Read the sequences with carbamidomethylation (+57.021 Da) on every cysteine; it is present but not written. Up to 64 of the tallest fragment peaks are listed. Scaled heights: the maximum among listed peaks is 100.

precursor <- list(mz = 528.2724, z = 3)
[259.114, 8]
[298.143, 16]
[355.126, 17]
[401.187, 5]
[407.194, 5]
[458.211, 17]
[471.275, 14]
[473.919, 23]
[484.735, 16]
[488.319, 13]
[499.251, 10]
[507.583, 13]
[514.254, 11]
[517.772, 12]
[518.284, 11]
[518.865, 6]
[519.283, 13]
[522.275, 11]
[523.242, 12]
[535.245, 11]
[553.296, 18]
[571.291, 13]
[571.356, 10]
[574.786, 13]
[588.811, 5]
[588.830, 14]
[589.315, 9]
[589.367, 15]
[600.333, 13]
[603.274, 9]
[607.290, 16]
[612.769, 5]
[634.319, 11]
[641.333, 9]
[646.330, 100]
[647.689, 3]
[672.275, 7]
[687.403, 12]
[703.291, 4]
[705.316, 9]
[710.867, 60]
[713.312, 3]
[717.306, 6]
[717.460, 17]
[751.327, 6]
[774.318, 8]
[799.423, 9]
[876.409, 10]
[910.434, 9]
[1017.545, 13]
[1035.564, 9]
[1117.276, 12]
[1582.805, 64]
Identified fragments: 488.319 is y_4; 589.367 is y_5; 717.460 is y_6; 517.772 is y_9^2; 553.296 is y_10^2; 588.811 is y_11^2; 646.330 is y_12^2; 473.919 is y_13^3; 407.194 is b_3; 751.327 is b_7; 571.356 is y_5-H2O; 522.275 is p-H2O^3; 1582.805 is p
Assignment: YKDAAN[+0.9840]SDKTVTIR [95%]
PTMs: deamidation on N6; Elemental formula: C67H111N19O25; Precursor error: -2.8 ppm; Bond coverage: 9 of 13; Organism: Flavobacterium johnsoniae

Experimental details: This sample is of Flavobacterium johnsoniae origin. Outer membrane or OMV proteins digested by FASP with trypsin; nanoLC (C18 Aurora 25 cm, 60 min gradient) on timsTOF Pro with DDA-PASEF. Conditions of this sample: medium: CYE medium. The proteins had been digested by trypsin. Measured on timsTOF Pro.